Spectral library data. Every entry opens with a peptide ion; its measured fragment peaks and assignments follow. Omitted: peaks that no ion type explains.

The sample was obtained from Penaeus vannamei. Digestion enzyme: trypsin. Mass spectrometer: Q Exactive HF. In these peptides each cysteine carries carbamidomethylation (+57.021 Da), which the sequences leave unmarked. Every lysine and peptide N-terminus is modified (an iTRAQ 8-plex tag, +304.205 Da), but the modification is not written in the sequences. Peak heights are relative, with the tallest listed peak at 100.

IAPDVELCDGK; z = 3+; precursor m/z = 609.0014
	[929.53,73%] [b(6)]
	[800.48,32%] [b(5)]
	[783.39,44%] [y(4)]
	[701.41,78%] [b(4)]
	[623.36,63%] [y(3)]
	[508.34,81%] [y(2)]
	[489.33,100%] [b(2)]
	[451.31,87%] [y(1)]
	[418.29,94%] [b(1)]
	[383.20,15%] [y(4)-18(2+)]
	[305.21,56%] [whole tag]
	[133.04,46%] [Imm-C(cam)]
	[102.06,55%] [Imm-E]
Certainty: 99%

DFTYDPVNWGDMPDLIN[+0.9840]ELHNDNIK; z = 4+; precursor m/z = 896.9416
	[1401.72,14%] [y(9)]
	[1256.61,22%] [b(8)]
	[1157.66,7%] [y(7)]
	[1142.56,22%] [b(7)]
	[1072.03,7%] [y(16)(2+)]
	[1044.56,15%] [y(6)]
	[1043.50,9%] [b(6)]
	[986.01,9%] [y(14)(2+)]
	[946.44,100%] [b(5)]
	[920.49,37%] [y(13)(2+)]
	[907.51,15%] [y(5)]
	[831.41,16%] [b(4)]
	[814.46,10%] [y(11)(2+)]
	[793.48,8%] [y(4)]
	[757.91,11%] [y(10)(2+)]
	[701.37,24%] [y(9)(2+)]
	[678.44,13%] [y(3)]
	[669.29,7%] [int(PVNWGD)]
	[668.35,19%] [b(3)]
	[650.34,9%] [b(3)-18]
	[643.85,7%] [y(8)(2+)]
	[567.30,14%] [b(2)]
	[564.40,11%] [y(2)]
	[473.18,11%] [int(NWGD)]
	[451.31,52%] [y(1)]
	[420.23,29%] [b(1)]
	[359.13,13%] [int(WGD)]
	[326.17,32%] [int(PDL)]
	[311.17,20%] [int(PVN)]
	[301.13,13%] [int(NW)]
	[279.10,8%] [int(YD)]
	[273.13,15%] [int(NW-28)]
	[213.09,27%] [int(DP)]
	[197.13,11%] [int(PV)]
	[185.09,7%] [int(DP-28)]
	[169.13,17%] [int(PV-28)]
	[159.09,64%] [Imm-W]
	[136.08,32%] [Imm-Y]
	[110.07,14%] [Imm-H]
	[104.05,9%] [Imm-M]
Certainty: 99%